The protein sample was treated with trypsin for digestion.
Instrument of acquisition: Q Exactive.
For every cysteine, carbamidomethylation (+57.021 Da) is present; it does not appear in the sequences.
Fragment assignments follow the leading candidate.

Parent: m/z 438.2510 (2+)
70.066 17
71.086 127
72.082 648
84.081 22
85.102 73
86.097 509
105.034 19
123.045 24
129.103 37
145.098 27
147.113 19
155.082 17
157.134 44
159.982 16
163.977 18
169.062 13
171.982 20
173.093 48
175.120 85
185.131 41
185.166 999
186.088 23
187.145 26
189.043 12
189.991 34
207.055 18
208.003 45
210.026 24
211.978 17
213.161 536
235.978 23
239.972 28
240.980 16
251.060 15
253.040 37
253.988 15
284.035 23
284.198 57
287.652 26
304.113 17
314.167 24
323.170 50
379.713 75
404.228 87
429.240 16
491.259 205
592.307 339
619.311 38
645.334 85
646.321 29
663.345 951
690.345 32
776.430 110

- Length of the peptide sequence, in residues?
  9 amino acid residues.

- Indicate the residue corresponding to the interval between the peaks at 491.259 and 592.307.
  Between the peaks lies a gap of 101.048, matching threonine (T), for which the residue mass is 101.048.

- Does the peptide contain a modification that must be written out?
  No modification to report.

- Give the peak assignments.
  a2 185.166; y7 663.345; Imm-V 72.082; b2 213.161; Imm-L/I 86.097; y6 592.307; y5 491.259; y8 776.430; y4 404.228; y7-H2O 645.334; y1 175.120; y8-H2O++ 379.713; b3 284.198; y7-H2O++ 323.170; int(AT) 173.093; int(LA-CO) 157.134; int(LA) 185.131; y7-NH3 646.321; int(AT-CO) 145.098; y6-H2O++ 287.652; int(AT-H2O) 155.082

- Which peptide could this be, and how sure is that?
  VLATSGTAR - 99%

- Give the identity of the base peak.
  The peak at m/z 185.166 is a2: the first 2 residues (VL), charge 1+, minus CO.

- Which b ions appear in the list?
  b2 and b3.

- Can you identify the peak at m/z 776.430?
  m/z 776.430 is due to y8, that is, the last 8 residues (LATSGTAR), charge 1+.